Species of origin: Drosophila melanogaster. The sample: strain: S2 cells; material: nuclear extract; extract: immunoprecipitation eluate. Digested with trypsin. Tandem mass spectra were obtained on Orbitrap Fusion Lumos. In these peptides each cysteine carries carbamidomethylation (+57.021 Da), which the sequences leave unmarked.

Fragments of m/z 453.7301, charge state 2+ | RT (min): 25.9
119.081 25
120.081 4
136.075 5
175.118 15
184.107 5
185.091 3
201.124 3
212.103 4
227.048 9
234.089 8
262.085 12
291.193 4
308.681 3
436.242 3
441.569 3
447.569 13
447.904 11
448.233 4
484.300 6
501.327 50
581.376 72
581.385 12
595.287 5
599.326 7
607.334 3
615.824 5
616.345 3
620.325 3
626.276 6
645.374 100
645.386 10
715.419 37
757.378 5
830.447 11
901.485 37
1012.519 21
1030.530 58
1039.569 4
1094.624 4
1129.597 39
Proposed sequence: TCPM(ox)LLR (medium, 70%)
Measured neutral mass: 905.446 Da
Peak assignments: y5 (645.374), y5-CH4SO (581.376), y1 (175.118), b2 (262.085), a2 (234.089)